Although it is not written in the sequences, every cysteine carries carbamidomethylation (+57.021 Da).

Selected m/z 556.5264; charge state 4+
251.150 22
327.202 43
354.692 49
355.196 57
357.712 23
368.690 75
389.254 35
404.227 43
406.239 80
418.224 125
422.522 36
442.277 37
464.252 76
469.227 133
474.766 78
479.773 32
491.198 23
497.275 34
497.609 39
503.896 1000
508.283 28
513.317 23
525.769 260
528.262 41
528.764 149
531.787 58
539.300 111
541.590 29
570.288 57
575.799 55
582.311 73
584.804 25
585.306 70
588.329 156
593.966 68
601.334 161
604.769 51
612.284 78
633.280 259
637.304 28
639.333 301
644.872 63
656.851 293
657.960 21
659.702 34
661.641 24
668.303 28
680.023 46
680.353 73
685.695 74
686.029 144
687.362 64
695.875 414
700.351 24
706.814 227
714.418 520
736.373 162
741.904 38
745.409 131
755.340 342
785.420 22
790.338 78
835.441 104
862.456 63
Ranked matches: {"KLFPDLPFGNM(ox)DSDRVEAR": "90%"}
Modified residues: oxidation on M11; Molecular formula: C97H151N27O31S; Monoisotopic mass: 2222.0790 Da; Error: -1.1 ppm; Explained intensity: 42%; Protein match: Sorting nexin-19 (Snx19, Q6P4T1); Position in protein: 616-634; Observed mass: 2222.076 Da; Order taken from the database: K1-F3, P4-D5, N10-R19
Fragment matches:
* 604.769 = y10^2+
* 633.280 = y11^2+
* 422.522 = y11^3+
* 706.814 = y12^2+
* 755.340 = y13^2+
* 503.896 = y13^3+
* 541.590 = y14^3+
* 612.284 = y16^3+
* 389.254 = b3
* 601.334 = b5
* 714.418 = b6
* 357.712 = b6^2+
* 406.239 = b7^2+
* 479.773 = b8^2+
* 508.283 = b9^2+
* 570.288 = internal PDLPF

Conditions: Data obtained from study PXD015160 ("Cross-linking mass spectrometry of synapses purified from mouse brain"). The origin of the sample is Mus musculus. Sample conditions: material: hippocampal synaptosomes; treatment: DSSO cross-linking. Protease for the digest: trypsin. The instrument was LTQ Orbitrap, and the fragmentation method was CID.